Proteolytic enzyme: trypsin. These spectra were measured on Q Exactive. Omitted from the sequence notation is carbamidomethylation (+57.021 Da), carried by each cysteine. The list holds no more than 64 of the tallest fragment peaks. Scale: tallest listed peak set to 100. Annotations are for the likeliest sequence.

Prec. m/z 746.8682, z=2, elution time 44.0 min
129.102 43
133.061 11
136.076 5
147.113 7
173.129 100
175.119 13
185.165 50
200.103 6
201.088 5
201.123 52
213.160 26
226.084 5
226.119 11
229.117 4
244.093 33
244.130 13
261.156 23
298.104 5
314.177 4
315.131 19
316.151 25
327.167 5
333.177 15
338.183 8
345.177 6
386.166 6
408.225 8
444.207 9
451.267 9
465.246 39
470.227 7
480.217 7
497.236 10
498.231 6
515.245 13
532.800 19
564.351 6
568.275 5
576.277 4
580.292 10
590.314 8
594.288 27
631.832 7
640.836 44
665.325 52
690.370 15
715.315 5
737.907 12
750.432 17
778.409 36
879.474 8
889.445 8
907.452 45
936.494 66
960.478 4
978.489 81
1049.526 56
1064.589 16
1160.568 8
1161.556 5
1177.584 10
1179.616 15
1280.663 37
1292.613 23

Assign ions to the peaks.
mz,ion
147.11,y1
261.16,y2
408.23,y3
465.25,y4
594.29,y5
665.33,y6
778.41,y7
907.45,y8
978.49,y9
1049.53,y10
1177.58,y11
1292.61,y12
201.12,b2
316.15,b3
444.21,b4
515.25,b5
129.10,y1-H2O
244.13,y2-NH3
576.28,y5-H2O
889.45,y8-H2O
960.48,y9-H2O
1160.57,y11-NH3
580.29,y11-H2O^2+
497.24,b5-H2O
568.28,b6-H2O
173.13,a2
200.10,int QA
201.09,int AE
229.12,int LD
244.09,int DQ
314.18,int AEI
315.13,int DQA
386.17,int DQAA
498.23,b5-H2O iso1
1161.56,y11-NH3 iso1

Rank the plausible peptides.
SLDQAAEIAEGFNK, 99%
Another precursor seems to contribute: LVTDKGEWLLYR, 2+, precursor 746.91. Ions: y1 175.12, b2 213.16, y2 338.18, y3 451.27, y4 564.35, y5 750.43, y6 879.47, y7 936.49, y8 1064.59, y9 1179.62, y10 1280.66